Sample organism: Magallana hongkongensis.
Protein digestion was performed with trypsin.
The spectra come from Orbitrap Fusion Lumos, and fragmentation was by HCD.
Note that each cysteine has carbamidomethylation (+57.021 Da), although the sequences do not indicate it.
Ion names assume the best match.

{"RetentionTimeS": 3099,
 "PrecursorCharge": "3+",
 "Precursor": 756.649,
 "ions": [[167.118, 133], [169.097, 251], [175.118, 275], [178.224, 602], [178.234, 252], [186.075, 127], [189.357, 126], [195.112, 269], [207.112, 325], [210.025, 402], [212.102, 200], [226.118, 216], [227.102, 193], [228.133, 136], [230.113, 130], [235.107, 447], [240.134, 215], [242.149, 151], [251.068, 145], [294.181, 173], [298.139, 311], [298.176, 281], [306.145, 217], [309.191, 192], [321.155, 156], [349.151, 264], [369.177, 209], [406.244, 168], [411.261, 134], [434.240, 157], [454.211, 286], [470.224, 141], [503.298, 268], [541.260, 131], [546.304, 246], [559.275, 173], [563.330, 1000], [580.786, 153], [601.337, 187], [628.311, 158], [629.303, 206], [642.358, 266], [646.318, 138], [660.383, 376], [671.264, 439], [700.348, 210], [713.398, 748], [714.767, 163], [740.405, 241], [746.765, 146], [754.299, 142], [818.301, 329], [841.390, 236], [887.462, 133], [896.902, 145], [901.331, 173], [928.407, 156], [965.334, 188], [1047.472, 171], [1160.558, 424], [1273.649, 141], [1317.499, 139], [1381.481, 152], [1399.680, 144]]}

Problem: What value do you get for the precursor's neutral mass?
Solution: It is 2266.925 Da, since (m/z − 1.00728) × 3 gives that value.

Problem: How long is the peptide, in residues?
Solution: The peptide has 18 residues.

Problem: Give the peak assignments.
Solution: 294.181 y2 +FK; 454.211 y3 +C; 671.264 y5 +GC; 818.301 y6 +M[Oxidation]; 965.334 y7 +M[Oxidation]; 1381.481 y10 +CQQ; 235.107 b2 +YA; 349.151 b3 +N; 646.318 b6 +PSL; 887.462 b8 +LQ; 754.299 y6-CH4SO; 901.331 y7-CH4SO; 746.765 y11-NH3++; 628.311 b6-H2O; 207.112 a2; 321.155 a3; 298.176 internal-PSL; 411.261 internal-PSLL

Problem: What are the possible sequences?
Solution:
#1 YANPSLLQCQQM[Oxidation]M[Oxidation]GCCFK | 0.99

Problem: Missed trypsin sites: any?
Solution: Zero.

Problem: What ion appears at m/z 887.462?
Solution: mz=887.462; ion=b8; description=the first 8 residues (YANPSLLQ), charge 1+

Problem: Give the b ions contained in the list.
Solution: b2, b3, b6 and b8.